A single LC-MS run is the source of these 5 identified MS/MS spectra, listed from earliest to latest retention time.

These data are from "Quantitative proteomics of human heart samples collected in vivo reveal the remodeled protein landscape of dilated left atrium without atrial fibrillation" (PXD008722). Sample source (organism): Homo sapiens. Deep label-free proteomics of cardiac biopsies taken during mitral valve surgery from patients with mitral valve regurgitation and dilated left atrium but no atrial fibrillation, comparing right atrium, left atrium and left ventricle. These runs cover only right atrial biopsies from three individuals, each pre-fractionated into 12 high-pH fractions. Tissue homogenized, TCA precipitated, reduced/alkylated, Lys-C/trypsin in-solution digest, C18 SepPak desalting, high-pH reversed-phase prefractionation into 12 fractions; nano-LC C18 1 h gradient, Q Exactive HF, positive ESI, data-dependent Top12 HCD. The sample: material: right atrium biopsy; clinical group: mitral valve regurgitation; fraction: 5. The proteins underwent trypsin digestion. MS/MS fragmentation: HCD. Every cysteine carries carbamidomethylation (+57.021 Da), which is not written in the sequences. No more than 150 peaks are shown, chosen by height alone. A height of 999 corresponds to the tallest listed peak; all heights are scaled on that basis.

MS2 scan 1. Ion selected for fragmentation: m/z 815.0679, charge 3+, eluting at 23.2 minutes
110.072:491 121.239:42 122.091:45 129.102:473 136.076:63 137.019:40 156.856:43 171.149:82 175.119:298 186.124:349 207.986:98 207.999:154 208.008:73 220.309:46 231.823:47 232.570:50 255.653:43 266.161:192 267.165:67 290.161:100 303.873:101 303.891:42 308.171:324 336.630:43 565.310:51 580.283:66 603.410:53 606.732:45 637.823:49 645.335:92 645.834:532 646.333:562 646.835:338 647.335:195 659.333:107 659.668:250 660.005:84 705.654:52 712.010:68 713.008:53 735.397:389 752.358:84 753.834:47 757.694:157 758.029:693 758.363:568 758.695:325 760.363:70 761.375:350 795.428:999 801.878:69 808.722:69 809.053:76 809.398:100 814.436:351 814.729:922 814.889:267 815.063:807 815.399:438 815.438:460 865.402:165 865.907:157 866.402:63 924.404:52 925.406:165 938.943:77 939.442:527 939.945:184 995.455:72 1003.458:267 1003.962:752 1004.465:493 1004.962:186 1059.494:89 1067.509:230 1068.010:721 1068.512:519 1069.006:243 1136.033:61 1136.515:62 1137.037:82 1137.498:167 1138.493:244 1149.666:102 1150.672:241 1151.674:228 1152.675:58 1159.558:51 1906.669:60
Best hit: AVHKEFQQNNWHAVGCGFRR isolated at M+2 (high, 90%)
Labelled peaks: 110.072 is immonium H | 175.119 is y1 | 290.161 is b3-H2O | 308.171 is b3 | 565.310 is b5 | 712.010 is y17+++ | 752.358 is y6 | 757.694 is y18+++ | 758.029 is y18+++ 13C | 758.363 is y18+++ 13C2 | 758.695 is y18+++ 13C3 | 760.363 is b12++ | 808.722 is p-NH3+++ | 809.053 is p-NH3+++ 13C | 865.402 is y14++ | 865.907 is y14++ 13C | 866.402 is y14++ 13C2 | 938.943 is y15++ | 939.442 is y15++ 13C | 939.945 is y15++ 13C2 | 1003.458 is y16++ | 1003.962 is y16++ 13C | 1004.465 is y16++ 13C2 | 1004.962 is y16++ 13C3 | 1067.509 is y17++ | 1068.010 is y17++ 13C | 1068.512 is y17++ 13C2 | 1069.006 is y17++ 13C3 | 1136.033 is y18++

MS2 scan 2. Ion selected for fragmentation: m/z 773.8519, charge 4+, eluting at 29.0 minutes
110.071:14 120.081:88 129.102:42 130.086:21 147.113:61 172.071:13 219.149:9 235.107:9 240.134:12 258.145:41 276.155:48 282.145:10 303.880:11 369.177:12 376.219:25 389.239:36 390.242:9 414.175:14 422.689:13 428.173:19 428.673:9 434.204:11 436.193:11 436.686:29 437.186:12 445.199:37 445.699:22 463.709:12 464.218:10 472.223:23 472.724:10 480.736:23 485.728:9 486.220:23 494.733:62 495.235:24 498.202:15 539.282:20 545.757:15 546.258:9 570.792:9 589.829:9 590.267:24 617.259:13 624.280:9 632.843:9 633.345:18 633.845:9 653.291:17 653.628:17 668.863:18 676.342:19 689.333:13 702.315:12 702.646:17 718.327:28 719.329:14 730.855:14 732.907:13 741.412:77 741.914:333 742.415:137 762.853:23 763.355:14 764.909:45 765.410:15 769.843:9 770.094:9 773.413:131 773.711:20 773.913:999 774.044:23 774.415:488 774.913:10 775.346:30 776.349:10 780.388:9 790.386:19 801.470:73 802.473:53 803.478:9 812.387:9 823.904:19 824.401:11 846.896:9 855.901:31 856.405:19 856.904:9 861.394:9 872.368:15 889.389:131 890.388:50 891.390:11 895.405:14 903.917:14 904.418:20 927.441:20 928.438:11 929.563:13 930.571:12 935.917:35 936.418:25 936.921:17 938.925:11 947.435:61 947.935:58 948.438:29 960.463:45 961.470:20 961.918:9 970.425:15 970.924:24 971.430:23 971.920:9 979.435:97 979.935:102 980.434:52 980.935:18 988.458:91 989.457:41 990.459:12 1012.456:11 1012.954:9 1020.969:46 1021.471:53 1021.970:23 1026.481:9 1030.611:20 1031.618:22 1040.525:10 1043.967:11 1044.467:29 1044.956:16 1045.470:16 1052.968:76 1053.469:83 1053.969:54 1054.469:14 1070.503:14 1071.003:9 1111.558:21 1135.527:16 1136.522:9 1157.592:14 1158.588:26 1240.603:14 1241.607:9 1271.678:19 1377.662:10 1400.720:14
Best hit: SRW[Dioxidation]QQGNVFSCSVM[Oxidation]HEALHNHYTQK (high, 85%)
Labelled peaks: 110.071 is immonium H | 120.081 is immonium F | 129.102 is y1-H2O | 130.086 is y1-NH3 | 147.113 is y1 | 172.071 is int(GN) | 235.107 is int(FS) | 258.145 is y2-NH3 | 376.219 is y3 | 436.193 is b7-H2O++ | 436.686 is b7-NH3++ | 437.186 is b7-NH3++ 13C | 445.199 is b7++ | 445.699 is b7++ 13C | 485.728 is b8-H2O++ | 486.220 is b8-NH3++ | 494.733 is b8++ | 495.235 is b8++ 13C | 539.282 is y4 | 590.267 is b4 | 624.280 is y15+++ | 653.291 is y16+++ | 653.628 is y16+++ 13C | 676.342 is y5 | 689.333 is y11++ | 702.315 is y17+++ | 702.646 is y17+++ 13C | 718.327 is b5 | 719.329 is b5 13C | 730.855 is y12-CH4SO++ | 762.853 is y12++ | 763.355 is y12++ 13C | 780.388 is y13-CH4SO++ | 790.386 is y6 | 812.387 is y13++ | 823.904 is y14-CH4SO++ | 824.401 is y14-CH4SO++ 13C | 846.896 is y14-H2O++ | 855.901 is y14++ | 856.405 is y14++ 13C | 856.904 is y14++ 13C2 | 861.394 is a7 | 872.368 is b7-NH3 | 889.389 is b7 | 890.388 is b7 13C | 891.390 is b7 13C2 | 903.917 is y15-CH4SO++ | 904.418 is y15-CH4SO++ 13C | 927.441 is y7 | 928.438 is y7 13C | 935.917 is y15++ | 936.418 is y15++ 13C | 936.921 is y15++ 13C2 | 947.435 is y16-CH4SO++ | 947.935 is y16-CH4SO++ 13C | 948.438 is y16-CH4SO++ 13C2 | 960.463 is a8 | 961.470 is a8 13C | 970.425 is y16-H2O++ | 970.924 is y16-NH3++ | 971.430 is y16-NH3++ 13C | 979.435 is y16++ | 979.935 is y16++ 13C | 980.434 is y16++ 13C2 | 980.935 is y16++ 13C3 | 988.458 is b8 | 989.457 is b8 13C | 990.459 is b8 13C2 | 1020.969 is y17-CH4SO++ | 1021.471 is y17-CH4SO++ 13C | 1021.970 is y17-CH4SO++ 13C2 | 1040.525 is y8 | 1043.967 is y17-H2O++ | 1052.968 is y17++ | 1053.469 is y17++ 13C | 1053.969 is y17++ 13C2 | 1054.469 is y17++ 13C3 | 1111.558 is y9 | 1135.527 is b9 | 1136.522 is b9 13C | 1240.603 is y10 | 1241.607 is y10 13C | 1377.662 is y11

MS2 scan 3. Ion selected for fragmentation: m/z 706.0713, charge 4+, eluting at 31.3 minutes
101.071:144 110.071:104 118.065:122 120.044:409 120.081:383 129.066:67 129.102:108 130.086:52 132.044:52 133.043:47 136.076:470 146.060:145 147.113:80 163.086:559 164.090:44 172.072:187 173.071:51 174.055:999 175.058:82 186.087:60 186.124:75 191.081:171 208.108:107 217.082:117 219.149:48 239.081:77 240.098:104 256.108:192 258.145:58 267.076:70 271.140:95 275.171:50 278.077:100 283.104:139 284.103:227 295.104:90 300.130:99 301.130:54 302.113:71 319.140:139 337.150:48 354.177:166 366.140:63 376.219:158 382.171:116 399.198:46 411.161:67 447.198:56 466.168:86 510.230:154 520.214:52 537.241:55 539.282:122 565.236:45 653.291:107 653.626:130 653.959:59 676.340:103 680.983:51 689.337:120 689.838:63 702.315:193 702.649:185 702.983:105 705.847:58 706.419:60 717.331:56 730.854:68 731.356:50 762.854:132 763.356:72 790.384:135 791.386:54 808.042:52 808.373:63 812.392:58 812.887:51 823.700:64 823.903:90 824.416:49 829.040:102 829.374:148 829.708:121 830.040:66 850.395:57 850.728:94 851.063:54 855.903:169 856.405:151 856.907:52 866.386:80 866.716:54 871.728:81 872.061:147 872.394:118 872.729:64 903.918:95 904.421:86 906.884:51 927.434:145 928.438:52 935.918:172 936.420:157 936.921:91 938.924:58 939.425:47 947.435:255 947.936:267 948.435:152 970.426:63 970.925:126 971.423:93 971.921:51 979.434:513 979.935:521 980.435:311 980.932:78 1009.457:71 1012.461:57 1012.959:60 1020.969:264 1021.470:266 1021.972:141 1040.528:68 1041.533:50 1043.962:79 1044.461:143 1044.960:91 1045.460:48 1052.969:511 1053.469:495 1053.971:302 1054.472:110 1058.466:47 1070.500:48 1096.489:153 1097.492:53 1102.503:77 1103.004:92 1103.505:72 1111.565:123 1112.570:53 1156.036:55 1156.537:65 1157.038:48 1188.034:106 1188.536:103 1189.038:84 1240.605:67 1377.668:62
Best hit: W[Trp->Kynurenin]QQGNVFSCSVM[Oxidation]HEALHNHYTQK (high, 90%)
Labelled peaks: 101.071 is immonium Q | 110.071 is immonium H | 120.081 is immonium F | 129.102 is y1-H2O | 130.086 is y1-NH3 | 133.043 is immonium C(cam) | 136.076 is immonium Y | 147.113 is y1 | 163.086 is a1 | 164.090 is a1 13C | 172.072 is int(GN) | 186.087 is int(QG) | 258.145 is y2-NH3 | 271.140 is int(GNV) | 275.171 is y2 | 300.130 is int(QGN) | 301.130 is b2-H2O | 302.113 is b2-NH3 | 319.140 is b2 | 376.219 is y3 | 399.198 is int(QGNV) | 447.198 is b3 | 539.282 is y4 | 653.291 is y16+++ | 653.626 is y16+++ 13C | 653.959 is y16+++ 13C2 | 676.340 is y5 | 689.337 is y11++ | 689.838 is y11++ 13C | 702.315 is y17+++ | 702.649 is y17+++ 13C | 702.983 is y17+++ 13C2 | 717.331 is b6 | 730.854 is y12-CH4SO++ | 731.356 is y12-CH4SO++ 13C | 762.854 is y12++ | 763.356 is y12++ 13C | 790.384 is y6 | 791.386 is y6 13C | 812.392 is y13++ | 812.887 is y13++ 13C | 823.903 is y14-CH4SO++ | 855.903 is y14++ | 856.405 is y14++ 13C | 856.907 is y14++ 13C2 | 903.918 is y15-CH4SO++ | 904.421 is y15-CH4SO++ 13C | 927.434 is y7 | 928.438 is y7 13C | 935.918 is y15++ | 936.420 is y15++ 13C | 936.921 is y15++ 13C2 | 947.435 is y16-CH4SO++ | 947.936 is y16-CH4SO++ 13C | 948.435 is y16-CH4SO++ 13C2 | 970.426 is y16-H2O++ | 970.925 is y16-NH3++ | 971.423 is y16-NH3++ 13C | 971.921 is y16-NH3++ 13C2 | 979.434 is y16++ | 979.935 is y16++ 13C | 980.435 is y16++ 13C2 | 980.932 is y16++ 13C3 | 1020.969 is y17-CH4SO++ | 1021.470 is y17-CH4SO++ 13C | 1021.972 is y17-CH4SO++ 13C2 | 1040.528 is y8 | 1041.533 is y8 13C | 1043.962 is y17-H2O++ | 1044.461 is y17-NH3++ | 1044.960 is y17-NH3++ 13C | 1045.460 is y17-NH3++ 13C2 | 1052.969 is y17++ | 1053.469 is y17++ 13C | 1053.971 is y17++ 13C2 | 1054.472 is y17++ 13C3 | 1070.500 is y18-CH4SO++ | 1102.503 is y18++ | 1103.004 is y18++ 13C | 1103.505 is y18++ 13C2 | 1111.565 is y9 | 1112.570 is y9 13C | 1156.036 is y20-CH4SO++ | 1156.537 is y20-CH4SO++ 13C | 1157.038 is y20-CH4SO++ 13C2 | 1188.034 is y20++ | 1188.536 is y20++ 13C | 1189.038 is y20++ 13C2 | 1240.605 is y10 | 1377.668 is y11

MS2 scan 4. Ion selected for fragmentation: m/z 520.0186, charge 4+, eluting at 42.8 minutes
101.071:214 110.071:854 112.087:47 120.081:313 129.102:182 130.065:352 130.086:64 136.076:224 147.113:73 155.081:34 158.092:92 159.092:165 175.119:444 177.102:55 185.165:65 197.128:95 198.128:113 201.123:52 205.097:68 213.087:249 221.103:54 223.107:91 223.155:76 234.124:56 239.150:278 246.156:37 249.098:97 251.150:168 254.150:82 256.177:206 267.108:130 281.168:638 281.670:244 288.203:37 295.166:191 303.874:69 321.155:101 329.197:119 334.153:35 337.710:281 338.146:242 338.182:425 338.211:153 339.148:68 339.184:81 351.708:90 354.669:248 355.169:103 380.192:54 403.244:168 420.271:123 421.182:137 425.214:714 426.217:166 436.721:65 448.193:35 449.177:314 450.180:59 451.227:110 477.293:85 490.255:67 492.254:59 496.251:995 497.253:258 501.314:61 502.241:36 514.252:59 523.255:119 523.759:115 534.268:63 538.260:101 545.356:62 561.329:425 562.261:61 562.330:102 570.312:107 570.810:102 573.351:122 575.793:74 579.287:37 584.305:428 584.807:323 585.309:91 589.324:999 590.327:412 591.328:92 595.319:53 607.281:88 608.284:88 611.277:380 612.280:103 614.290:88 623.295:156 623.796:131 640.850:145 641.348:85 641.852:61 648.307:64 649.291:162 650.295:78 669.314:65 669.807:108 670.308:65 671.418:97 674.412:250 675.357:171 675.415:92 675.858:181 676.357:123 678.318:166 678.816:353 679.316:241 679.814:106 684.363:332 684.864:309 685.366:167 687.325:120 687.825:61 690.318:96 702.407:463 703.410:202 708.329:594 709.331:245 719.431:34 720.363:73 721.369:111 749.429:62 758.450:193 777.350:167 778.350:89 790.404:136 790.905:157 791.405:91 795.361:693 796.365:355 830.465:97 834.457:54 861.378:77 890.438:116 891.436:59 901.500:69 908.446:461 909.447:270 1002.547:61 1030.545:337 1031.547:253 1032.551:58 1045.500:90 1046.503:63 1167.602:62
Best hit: VRFWLQAEHLSPDASYR isolated at M+2 (very high, 99%)
Labelled peaks: 101.071 is immonium Q | 110.071 is immonium H | 112.087 is immonium R-NH3 | 120.081 is b2-NH3++ | 136.076 is immonium Y | 158.092 is y1-NH3 | 159.092 is immonium W | 175.119 is y1 | 201.123 is int(LS) | 213.087 is int(PD) | 223.155 is int(HL-CO) | 239.150 is b2-NH3 | 249.098 is int(EH-H2O) | 251.150 is int(HL) | 256.177 is b2 | 267.108 is int(EH) | 295.166 is b4++ | 321.155 is y2-NH3 | 334.153 is int(FW) | 338.146 is int(AEH) | 338.182 is y2 | 339.148 is int(AEH) 13C | 339.184 is y2 13C | 351.708 is b5++ | 354.669 is y6++ | 355.169 is y6++ 13C | 380.192 is int(EHL) | 403.244 is b3 | 425.214 is y3 | 426.217 is y3 13C | 451.227 is int(AEHL) | 490.255 is int(RFW) | 496.251 is y4 | 497.253 is y4 13C | 514.252 is y9-H2O++ | 523.255 is y9++ | 523.759 is y9++ 13C | 561.329 is a4 | 562.330 is a4 13C | 575.793 is b9-NH3++ | 584.305 is b9++ | 584.807 is b9++ 13C | 585.309 is b9++ 13C2 | 589.324 is b4 | 590.327 is b4 13C | 591.328 is b4 13C2 | 611.277 is y5 | 612.280 is y5 13C | 614.290 is y11-H2O++ | 623.295 is y11++ | 623.796 is y11++ 13C | 640.850 is b10++ | 641.348 is b10++ 13C | 641.852 is b10++ 13C2 | 674.412 is a5 | 675.357 is b11-H2O++ | 675.415 is a5 13C | 675.858 is b11-H2O++ 13C | 676.357 is b11-H2O++ 13C2 | 678.318 is y12-H2O++ | 678.816 is y12-NH3++ | 679.316 is y12-NH3++ 13C | 679.814 is y12-NH3++ 13C2 | 684.363 is b11++ | 684.864 is b11++ 13C | 685.366 is b11++ 13C2 | 687.325 is y12++ | 687.825 is y12++ 13C | 690.318 is y6-H2O | 702.407 is b5 | 703.410 is b5 13C | 708.329 is y6 | 709.331 is y6 13C | 777.350 is y7-H2O | 778.350 is y7-H2O 13C | 790.404 is b13++ | 790.905 is b13++ 13C | 791.405 is b13++ 13C2 | 795.361 is y7 | 796.365 is y7 13C | 830.465 is b6 | 890.438 is y8-H2O | 891.436 is y8-H2O 13C | 901.500 is b7 | 908.446 is y8 | 909.447 is y8 13C | 1002.547 is a8 | 1030.545 is b8 | 1031.547 is b8 13C | 1032.551 is b8 13C2 | 1045.500 is y9 | 1046.503 is y9 13C | 1167.602 is b9

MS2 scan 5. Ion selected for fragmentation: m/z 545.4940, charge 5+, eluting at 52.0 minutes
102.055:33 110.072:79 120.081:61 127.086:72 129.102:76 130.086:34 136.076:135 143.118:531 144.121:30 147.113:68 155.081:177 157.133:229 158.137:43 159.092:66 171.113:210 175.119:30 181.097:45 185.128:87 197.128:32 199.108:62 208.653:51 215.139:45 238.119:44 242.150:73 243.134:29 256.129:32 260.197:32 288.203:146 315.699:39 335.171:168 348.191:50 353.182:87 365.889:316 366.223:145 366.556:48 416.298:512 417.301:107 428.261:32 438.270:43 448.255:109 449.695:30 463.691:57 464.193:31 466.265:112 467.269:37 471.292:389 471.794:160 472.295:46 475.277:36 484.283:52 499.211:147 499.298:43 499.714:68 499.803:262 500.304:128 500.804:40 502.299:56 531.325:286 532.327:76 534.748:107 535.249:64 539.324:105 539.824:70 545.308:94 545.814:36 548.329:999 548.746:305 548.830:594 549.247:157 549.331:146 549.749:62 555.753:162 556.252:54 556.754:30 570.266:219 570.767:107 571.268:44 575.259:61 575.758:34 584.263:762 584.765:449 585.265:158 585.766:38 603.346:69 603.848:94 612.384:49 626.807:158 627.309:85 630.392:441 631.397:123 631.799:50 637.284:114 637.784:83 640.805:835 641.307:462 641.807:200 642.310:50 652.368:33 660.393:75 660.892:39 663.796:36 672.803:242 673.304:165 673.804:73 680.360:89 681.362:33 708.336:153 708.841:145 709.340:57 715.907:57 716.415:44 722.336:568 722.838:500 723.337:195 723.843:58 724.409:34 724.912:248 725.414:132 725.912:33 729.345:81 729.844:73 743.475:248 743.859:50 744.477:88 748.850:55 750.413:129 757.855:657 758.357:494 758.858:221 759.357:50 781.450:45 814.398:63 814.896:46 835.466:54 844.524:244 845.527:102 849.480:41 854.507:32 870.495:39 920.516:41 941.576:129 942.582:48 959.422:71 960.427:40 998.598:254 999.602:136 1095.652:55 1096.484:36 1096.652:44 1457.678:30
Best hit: GLEDCRLDHALYALPGPTIVDLRK isolated at M+1 (very high, 99%)
Labelled peaks: 102.055 is immonium E | 110.072 is immonium H | 127.086 is int(PG-CO) | 129.102 is y1-H2O | 130.086 is y1-NH3 | 136.076 is immonium Y | 143.118 is a2 | 144.121 is a2 13C | 147.113 is y1 | 155.081 is int(PG) | 157.133 is int(AL-CO) | 158.137 is int(AL-CO) 13C | 171.113 is b2 | 181.097 is int(PT-H2O) | 185.128 is int(AL) | 197.128 is int(TI-H2O) | 199.108 is int(PT) | 208.653 is y3++ | 215.139 is int(TI) | 238.119 is int(GPT-H2O) | 243.134 is int(LE) | 256.129 is int(GPT) | 315.699 is y5++ | 348.191 is int(ALY) | 353.182 is int(PGPT) | 365.889 is y10+++ | 366.223 is y10+++ 13C | 366.556 is y10+++ 13C2 | 416.298 is y3 | 417.301 is y3 13C | 466.265 is int(PGPTI) | 467.269 is int(PGPTI) 13C | 471.292 is y8++ | 471.794 is y8++ 13C | 472.295 is y8++ 13C2 | 499.803 is y9++ | 500.304 is y9++ 13C | 500.804 is y9++ 13C2 | 531.325 is y4 | 532.327 is y4 13C | 539.324 is y10-H2O++ | 539.824 is y10-H2O++ 13C | 548.329 is y10++ | 548.746 is b9++ | 548.830 is y10++ 13C | 549.247 is b9++ 13C | 549.331 is y10++ 13C2 | 549.749 is b9++ 13C2 | 575.259 is b10-H2O++ | 575.758 is b10-H2O++ 13C | 584.263 is b10++ | 584.765 is b10++ 13C | 585.265 is b10++ 13C2 | 585.766 is b10++ 13C3 | 612.384 is y5-H2O | 630.392 is y5 | 631.397 is y5 13C | 631.799 is b11-H2O++ | 640.805 is b11++ | 641.307 is b11++ 13C | 641.807 is b11++ 13C2 | 642.310 is b11++ 13C3 | 681.362 is p++++ | 722.336 is b12++ | 722.838 is b12++ 13C | 723.337 is b12++ 13C2 | 723.843 is b12++ 13C3 | 743.475 is y6 | 744.477 is y6 13C | 748.850 is b13-H2O++ | 757.855 is b13++ | 758.357 is b13++ 13C | 758.858 is b13++ 13C2 | 759.357 is b13++ 13C3 | 814.398 is b14++ | 814.896 is b14++ 13C | 844.524 is y7 | 845.527 is y7 13C | 941.576 is y8 | 942.582 is y8 13C | 959.422 is b8 | 960.427 is b8 13C | 998.598 is y9 | 999.602 is y9 13C | 1095.652 is y10 | 1096.484 is b9 | 1096.652 is y10 13C